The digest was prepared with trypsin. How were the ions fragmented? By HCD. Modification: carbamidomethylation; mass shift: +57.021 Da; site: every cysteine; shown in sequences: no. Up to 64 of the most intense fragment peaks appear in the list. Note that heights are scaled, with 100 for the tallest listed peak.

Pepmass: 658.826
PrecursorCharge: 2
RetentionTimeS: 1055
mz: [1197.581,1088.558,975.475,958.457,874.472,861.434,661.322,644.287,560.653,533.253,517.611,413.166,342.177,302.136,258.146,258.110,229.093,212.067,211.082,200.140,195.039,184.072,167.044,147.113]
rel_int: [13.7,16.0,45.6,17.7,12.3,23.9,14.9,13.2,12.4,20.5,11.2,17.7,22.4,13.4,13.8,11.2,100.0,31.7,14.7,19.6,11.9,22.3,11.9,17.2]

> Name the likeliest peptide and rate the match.
- NNINSLQEQEK, 0.99

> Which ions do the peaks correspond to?
b2 = 229.093, y8 = 975.475, b2-NH3 = 212.067, y7 = 861.434, b3 = 342.177, y4 = 533.253, y1 = 147.113, y9 = 1088.558, y5 = 661.322, b2-H2O = 211.082, y2-H2O = 258.146, y5-NH3 = 644.287, internal QE = 258.110

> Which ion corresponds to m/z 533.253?
Identity of m/z 533.253: y4 - the last 4 residues (EQEK), charge 1+.

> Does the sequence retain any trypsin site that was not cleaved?
Zero.

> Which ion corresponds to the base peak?
Peak at m/z 229.093, assigned b2: the first 2 residues (NN), charge 1+.